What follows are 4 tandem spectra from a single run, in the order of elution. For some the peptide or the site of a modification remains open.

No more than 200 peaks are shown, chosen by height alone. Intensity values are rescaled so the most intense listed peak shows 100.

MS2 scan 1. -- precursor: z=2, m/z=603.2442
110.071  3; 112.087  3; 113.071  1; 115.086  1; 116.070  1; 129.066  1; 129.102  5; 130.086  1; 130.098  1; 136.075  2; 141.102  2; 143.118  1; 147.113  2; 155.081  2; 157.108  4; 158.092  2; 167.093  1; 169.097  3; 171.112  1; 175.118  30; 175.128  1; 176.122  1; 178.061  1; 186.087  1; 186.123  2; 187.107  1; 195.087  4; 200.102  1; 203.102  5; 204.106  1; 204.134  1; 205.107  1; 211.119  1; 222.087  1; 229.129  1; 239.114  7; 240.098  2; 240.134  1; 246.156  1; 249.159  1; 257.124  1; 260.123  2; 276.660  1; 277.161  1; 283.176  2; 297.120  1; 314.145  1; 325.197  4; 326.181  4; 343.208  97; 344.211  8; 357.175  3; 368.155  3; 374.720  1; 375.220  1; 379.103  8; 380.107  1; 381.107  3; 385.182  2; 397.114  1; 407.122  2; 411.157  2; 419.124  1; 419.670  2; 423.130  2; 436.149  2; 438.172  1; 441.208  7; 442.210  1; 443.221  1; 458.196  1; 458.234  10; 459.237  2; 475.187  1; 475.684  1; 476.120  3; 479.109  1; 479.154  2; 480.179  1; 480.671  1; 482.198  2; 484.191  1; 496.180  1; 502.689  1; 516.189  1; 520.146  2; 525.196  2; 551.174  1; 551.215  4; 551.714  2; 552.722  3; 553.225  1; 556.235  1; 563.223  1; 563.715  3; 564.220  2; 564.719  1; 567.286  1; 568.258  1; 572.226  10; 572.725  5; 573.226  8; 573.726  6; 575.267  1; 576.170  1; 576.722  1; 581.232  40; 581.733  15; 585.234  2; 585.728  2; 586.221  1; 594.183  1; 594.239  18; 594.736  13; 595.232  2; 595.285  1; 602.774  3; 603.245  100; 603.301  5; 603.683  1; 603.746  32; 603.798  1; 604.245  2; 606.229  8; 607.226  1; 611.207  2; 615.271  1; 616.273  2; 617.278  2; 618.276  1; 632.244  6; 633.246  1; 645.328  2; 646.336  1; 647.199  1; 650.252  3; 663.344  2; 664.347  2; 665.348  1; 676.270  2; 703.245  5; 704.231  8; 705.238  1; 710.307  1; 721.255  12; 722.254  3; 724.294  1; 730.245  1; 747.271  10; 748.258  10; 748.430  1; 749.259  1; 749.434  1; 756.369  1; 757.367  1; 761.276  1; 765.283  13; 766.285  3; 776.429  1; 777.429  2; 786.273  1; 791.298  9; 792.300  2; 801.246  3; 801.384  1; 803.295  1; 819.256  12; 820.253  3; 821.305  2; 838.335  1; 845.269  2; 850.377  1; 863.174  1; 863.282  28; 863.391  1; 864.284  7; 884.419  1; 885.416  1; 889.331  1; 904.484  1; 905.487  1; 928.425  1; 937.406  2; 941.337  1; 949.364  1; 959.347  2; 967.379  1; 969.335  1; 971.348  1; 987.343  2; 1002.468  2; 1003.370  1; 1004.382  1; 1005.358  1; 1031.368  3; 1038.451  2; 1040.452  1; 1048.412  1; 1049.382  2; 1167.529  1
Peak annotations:
| m/z | ion |
|---|---|
| 110.071 | immonium H |
| 112.087 | immonium R-NH3 |
| 141.102 | PA-CO internal |
| 157.108 | y1-H2O |
| 158.092 | y1-NH3 |
| 169.097 | PA internal |
| 175.118 | y1 |
| 176.122 | y1 isotope |
| 211.119 | a2 |
| 229.129 | y2-NH3 |
| 239.114 | b2 |
| 246.156 | y2 |
| 325.197 | y3-H2O |
| 326.181 | y3-NH3 |
| 343.208 | y3 |
| 344.211 | y3 isotope |
| 357.175 | ENI internal |
| 368.155 | b3 |
| 381.107 | NID(+37.95) internal |
| 411.157 | y7-NH3++ |
| 419.670 | y7++ |
| 441.208 | y4-NH3 |
| 442.210 | y4-NH3 isotope |
| 458.234 | y4 |
| 459.237 | y4 isotope |
| 475.187 | y8-H2O++ |
| 475.684 | y8-NH3++ |
| 480.671 | b8++ |
| 482.198 | b4 |
| 484.191 | y8++ |
| 516.189 | b9++ |
| 552.722 | y9++ |
| 553.225 | y9++ isotope |
| 567.286 | a5 |
| 594.183 | y5-NH3 |
| 594.239 | parent-H2O++ |
| 594.736 | parent-H2O++ isotope |
| 595.232 | parent-H2O++ 2nd isotope |
| 595.285 | b5 |
| 603.245 | parent++ |
| 603.746 | parent++ isotope |
| 604.245 | parent++ 2nd isotope |
| 611.207 | y5 |
| 724.294 | y6 |
| 730.245 | b6-H2O |
| 748.258 | b6 |
| 749.259 | b6 isotope |
| 821.305 | y7-NH3 |
| 838.335 | y7 |
| 845.269 | b7-H2O |
| 863.282 | b7 |
| 864.284 | b7 isotope |
| 949.364 | y8-H2O |
| 967.379 | y8 |
| 1003.370 | a9 |
| 1031.368 | b9 |
Candidate: THENIDDPAR, carrying a calcium ion in place of two protons (+37.947 Da) at an undetermined site - high

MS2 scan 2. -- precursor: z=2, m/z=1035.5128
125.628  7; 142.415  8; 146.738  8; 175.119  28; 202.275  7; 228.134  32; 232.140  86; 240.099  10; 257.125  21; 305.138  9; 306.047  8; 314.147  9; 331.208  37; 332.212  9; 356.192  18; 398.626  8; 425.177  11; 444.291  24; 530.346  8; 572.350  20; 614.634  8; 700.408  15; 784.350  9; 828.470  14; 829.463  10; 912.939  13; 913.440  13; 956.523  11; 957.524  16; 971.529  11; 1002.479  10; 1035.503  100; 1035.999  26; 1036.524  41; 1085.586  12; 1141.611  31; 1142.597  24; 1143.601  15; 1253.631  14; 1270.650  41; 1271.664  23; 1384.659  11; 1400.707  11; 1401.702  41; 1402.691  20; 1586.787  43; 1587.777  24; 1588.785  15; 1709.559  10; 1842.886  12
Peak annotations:
| m/z | ion |
|---|---|
| 175.119 | y1 |
| 228.134 | b2 |
| 232.140 | y2 |
| 257.125 | QQ internal |
| 314.147 | QQG internal |
| 331.208 | y3 |
| 332.212 | y3 isotope |
| 356.192 | b3 |
| 444.291 | y4 |
| 572.350 | y5 |
| 700.408 | y6 |
| 828.470 | y7 |
| 956.523 | y8 |
| 1035.503 | parent++ |
| 1035.999 | parent++ isotope |
| 1142.597 | y10 |
| 1143.601 | y10 isotope |
| 1253.631 | y11-NH3 |
| 1270.650 | y11 |
| 1384.659 | y12-NH3 |
| 1401.702 | y12 |
| 1586.787 | y14 |
| 1587.777 | y14 isotope |
| 1588.785 | y14 2nd isotope |
| 1842.886 | y16 |
Candidate: VQQQGQMQGQ(+0.98)QQQQIVGR - low or VQQQGQMQGQQ(+0.98)QQQIVGR - very low or VQQQGQMQ(+0.98)GQQQQQIVGR - very low
Localization is not certain.

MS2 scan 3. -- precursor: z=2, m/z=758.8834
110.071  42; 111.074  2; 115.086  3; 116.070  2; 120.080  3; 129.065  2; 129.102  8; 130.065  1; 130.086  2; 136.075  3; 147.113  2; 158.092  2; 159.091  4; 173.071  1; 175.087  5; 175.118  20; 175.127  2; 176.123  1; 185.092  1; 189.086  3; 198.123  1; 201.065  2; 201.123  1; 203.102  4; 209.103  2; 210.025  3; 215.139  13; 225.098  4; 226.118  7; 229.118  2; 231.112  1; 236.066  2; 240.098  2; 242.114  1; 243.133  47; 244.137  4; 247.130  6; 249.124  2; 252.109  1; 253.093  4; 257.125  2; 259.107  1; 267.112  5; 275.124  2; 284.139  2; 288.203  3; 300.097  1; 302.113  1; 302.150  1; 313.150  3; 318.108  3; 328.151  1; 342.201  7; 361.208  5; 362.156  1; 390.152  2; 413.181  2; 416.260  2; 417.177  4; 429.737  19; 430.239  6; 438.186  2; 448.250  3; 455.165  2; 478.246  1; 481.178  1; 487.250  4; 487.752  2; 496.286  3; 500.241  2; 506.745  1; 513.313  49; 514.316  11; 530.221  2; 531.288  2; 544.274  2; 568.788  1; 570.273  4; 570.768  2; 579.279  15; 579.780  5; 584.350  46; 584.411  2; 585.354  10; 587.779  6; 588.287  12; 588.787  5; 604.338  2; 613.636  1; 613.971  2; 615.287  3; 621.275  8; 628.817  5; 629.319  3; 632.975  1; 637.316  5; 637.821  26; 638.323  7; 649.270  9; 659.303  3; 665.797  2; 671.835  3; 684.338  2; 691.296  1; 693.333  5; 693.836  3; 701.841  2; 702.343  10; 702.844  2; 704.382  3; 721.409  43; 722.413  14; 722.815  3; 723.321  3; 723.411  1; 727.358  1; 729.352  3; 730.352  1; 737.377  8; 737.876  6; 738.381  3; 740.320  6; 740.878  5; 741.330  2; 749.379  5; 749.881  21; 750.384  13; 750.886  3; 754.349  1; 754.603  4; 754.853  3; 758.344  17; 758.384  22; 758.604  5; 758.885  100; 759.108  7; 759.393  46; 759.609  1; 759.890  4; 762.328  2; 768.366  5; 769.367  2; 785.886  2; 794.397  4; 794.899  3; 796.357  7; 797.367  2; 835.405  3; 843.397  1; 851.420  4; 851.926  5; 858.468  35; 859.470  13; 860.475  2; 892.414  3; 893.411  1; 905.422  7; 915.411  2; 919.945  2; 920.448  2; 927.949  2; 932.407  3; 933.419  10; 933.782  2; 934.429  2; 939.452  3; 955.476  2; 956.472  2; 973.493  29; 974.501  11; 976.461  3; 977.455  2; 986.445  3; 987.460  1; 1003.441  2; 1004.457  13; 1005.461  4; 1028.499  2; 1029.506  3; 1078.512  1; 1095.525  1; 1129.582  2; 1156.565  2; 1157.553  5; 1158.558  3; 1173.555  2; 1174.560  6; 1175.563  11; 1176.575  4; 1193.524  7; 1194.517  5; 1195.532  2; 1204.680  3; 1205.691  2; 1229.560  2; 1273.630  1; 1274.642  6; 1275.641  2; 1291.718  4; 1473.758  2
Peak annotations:
| m/z | ion |
|---|---|
| 110.071 | immonium H |
| 111.074 | immonium H isotope |
| 158.092 | y1-NH3 |
| 159.091 | immonium W |
| 175.118 | y1 |
| 176.123 | y1 isotope |
| 198.123 | PQ-CO internal |
| 201.123 | EV-CO internal |
| 209.103 | HA internal |
| 215.139 | a2 |
| 225.098 | DH-CO internal |
| 226.118 | PQ internal |
| 229.118 | EV internal |
| 243.133 | b2 |
| 244.137 | b2 isotope |
| 247.130 | HH-CO internal |
| 253.093 | DH internal |
| 275.124 | HH internal |
| 288.203 | y2 |
| 302.150 | VW(+15.99) internal |
| 318.108 | W(+15.99)D internal |
| 342.201 | b3 |
| 361.208 | y6++ |
| 390.152 | DHH internal |
| 416.260 | y3 |
| 417.177 | VW(+15.99)D internal |
| 429.737 | y7++ |
| 430.239 | y7++ isotope |
| 455.165 | W(+15.99)DH internal |
| 478.246 | y8-H2O++ |
| 487.250 | y8++ |
| 487.752 | y8++ isotope |
| 496.286 | y4-NH3 |
| 513.313 | y4 |
| 514.316 | y4 isotope |
| 544.274 | b4 |
| 579.279 | y9-H2O++ |
| 579.780 | y9-H2O++ isotope |
| 584.350 | y5 |
| 585.354 | y5 isotope |
| 588.287 | y9++ |
| 588.787 | y9++ isotope |
| 615.287 | b10++ |
| 628.817 | y10-H2O++ |
| 629.319 | y10-H2O++ isotope |
| 637.821 | y10++ |
| 638.323 | y10++ isotope |
| 659.303 | b5 |
| 671.835 | b11++ |
| 693.333 | y11-H2O++ |
| 693.836 | y11-H2O++ isotope |
| 702.343 | y11++ |
| 702.844 | y11++ isotope |
| 704.382 | y6-NH3 |
| 721.409 | y6 |
| 722.413 | y6 isotope |
| 723.411 | y6 2nd isotope |
| 749.881 | parent-H2O++ |
| 750.384 | parent-H2O++ isotope |
| 750.886 | parent-H2O++ 2nd isotope |
| 758.885 | parent++ |
| 759.393 | parent++ isotope |
| 759.890 | parent++ 2nd isotope |
| 768.366 | a6 |
| 769.367 | a6 isotope |
| 796.357 | b6 |
| 797.367 | b6 isotope |
| 858.468 | y7 |
| 859.470 | y7 isotope |
| 860.475 | y7 2nd isotope |
| 905.422 | a7 |
| 915.411 | b7-H2O |
| 933.419 | b7 |
| 934.429 | b7 isotope |
| 955.476 | y8-H2O |
| 956.472 | y8-NH3 |
| 973.493 | y8 |
| 974.501 | y8 isotope |
| 976.461 | a8 |
| 986.445 | b8-H2O |
| 1004.457 | b8 |
| 1005.461 | b8 isotope |
| 1157.553 | y9-H2O |
| 1158.558 | y9-H2O isotope |
| 1175.563 | y9 |
| 1176.575 | y9 isotope |
| 1229.560 | b10 |
| 1274.642 | y10 |
| 1275.641 | y10 isotope |
Candidate: IEVW(+15.99)DHHAPQLR - high
PTMs: oxidation on W4 | Elemental formula: C68H101N21O19 | Residues whose order the peaks leave open: none

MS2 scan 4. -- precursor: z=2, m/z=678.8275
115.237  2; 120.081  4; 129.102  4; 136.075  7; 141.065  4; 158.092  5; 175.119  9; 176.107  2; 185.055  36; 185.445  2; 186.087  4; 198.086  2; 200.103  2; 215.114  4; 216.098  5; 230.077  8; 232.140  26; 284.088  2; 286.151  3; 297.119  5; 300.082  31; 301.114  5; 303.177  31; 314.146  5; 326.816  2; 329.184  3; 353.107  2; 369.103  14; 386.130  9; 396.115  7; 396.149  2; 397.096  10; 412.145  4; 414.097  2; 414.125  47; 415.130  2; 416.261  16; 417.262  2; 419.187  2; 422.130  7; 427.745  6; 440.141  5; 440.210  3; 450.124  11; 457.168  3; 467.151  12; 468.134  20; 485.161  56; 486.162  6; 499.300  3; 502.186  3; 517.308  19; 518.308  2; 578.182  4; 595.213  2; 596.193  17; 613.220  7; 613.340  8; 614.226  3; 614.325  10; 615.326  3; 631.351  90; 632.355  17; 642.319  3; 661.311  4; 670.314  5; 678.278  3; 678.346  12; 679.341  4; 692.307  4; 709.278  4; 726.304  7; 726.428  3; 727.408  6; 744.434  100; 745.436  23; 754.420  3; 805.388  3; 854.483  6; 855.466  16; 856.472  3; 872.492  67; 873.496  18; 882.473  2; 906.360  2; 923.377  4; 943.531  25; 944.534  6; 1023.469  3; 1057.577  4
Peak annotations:
| m/z | ion |
|---|---|
| 158.092 | y1-NH3 |
| 175.119 | y1 |
| 185.055 | b2 |
| 186.087 | NA internal |
| 198.086 | NT-H2O internal |
| 200.103 | AQ internal |
| 215.114 | y2-NH3 |
| 216.098 | NT internal |
| 230.077 | DN internal |
| 232.140 | y2 |
| 286.151 | y3-NH3 |
| 300.082 | b3 |
| 301.114 | DNA internal |
| 303.177 | y3 |
| 314.146 | NAQ internal |
| 329.184 | INT internal |
| 386.130 | a4 |
| 396.115 | b4-H2O |
| 397.096 | b4-NH3 |
| 414.125 | b4 |
| 415.130 | b4 isotope |
| 416.261 | y4 |
| 417.262 | y4 isotope |
| 427.745 | y8-H2O++ |
| 457.168 | a5 |
| 467.151 | b5-H2O |
| 468.134 | b5-NH3 |
| 485.161 | b5 |
| 486.162 | b5 isotope |
| 499.300 | y5-H2O |
| 517.308 | y5 |
| 518.308 | y5 isotope |
| 595.213 | b6-H2O |
| 596.193 | b6-NH3 |
| 613.220 | b6 |
| 613.340 | y6-H2O |
| 614.226 | b6 isotope |
| 614.325 | y6-NH3 |
| 615.326 | y6-NH3 isotope |
| 631.351 | y6 |
| 632.355 | y6 isotope |
| 670.314 | parent-NH3++ |
| 709.278 | b7-NH3 |
| 726.304 | b7 |
| 726.428 | y7-H2O |
| 727.408 | y7-NH3 |
| 744.434 | y7 |
| 745.436 | y7 isotope |
| 854.483 | y8-H2O |
| 855.466 | y8-NH3 |
| 856.472 | y8-NH3 isotope |
| 872.492 | y8 |
| 873.496 | y8 isotope |
| 923.377 | b9-H2O |
| 943.531 | y9 |
| 944.534 | y9 isotope |
| 1057.577 | y10 |
Candidate: SN(-17.03)DNAQINTLAGR - moderate

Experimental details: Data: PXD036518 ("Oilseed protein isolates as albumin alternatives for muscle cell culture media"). Sample details: organism: Brassica napus; material: rapeseed protein isolate; extract: alkaline extraction, acid precipitation, soluble at pH 7.2, ultrafiltration 3 kDa. Enzymatic digestion was performed using trypsin. Run on Orbitrap Exploris 480, fragmented with HCD.